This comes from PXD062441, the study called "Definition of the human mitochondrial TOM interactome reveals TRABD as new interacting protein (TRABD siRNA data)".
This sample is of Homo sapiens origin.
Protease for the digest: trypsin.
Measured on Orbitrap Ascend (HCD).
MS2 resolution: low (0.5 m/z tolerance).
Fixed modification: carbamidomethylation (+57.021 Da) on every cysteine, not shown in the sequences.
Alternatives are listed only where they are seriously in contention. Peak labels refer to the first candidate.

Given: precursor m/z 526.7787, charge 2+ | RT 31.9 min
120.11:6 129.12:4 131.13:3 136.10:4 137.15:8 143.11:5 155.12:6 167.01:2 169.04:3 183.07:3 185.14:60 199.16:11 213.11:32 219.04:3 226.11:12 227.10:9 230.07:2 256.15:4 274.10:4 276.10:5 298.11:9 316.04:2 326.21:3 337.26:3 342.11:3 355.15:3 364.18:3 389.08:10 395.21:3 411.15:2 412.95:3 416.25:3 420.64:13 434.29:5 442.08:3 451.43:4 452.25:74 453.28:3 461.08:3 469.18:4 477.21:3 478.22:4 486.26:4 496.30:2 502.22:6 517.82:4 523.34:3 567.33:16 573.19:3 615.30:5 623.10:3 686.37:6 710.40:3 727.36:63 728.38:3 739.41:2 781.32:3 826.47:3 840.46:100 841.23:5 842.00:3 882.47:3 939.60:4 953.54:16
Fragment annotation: 137.15: y1-H2O, 155.12: y1, 185.14: a2, 213.11: b2, 226.11: y2, 326.21: b3, 337.26: y3-H2O, 364.18: y6^2+, 420.64: y7^2+, 434.29: y4-H2O, 452.25: y4, 453.28: y4 M+1, 486.26: b4, 567.33: y5, 710.40: y6-NH3, 727.36: y6, 728.38: y6 M+1, 840.46: y7, 953.54: y8
What it could be:
- VLLCDPEAK[+8.0142]: 0.99
Mods: a heavy SILAC label on K9; Precursor error: -3.3 ppm; Explained intensity: 70%; Protein's organism: Homo sapiens; Observed mass: 1051.543 Da; Stretches of unproven order: P6-E7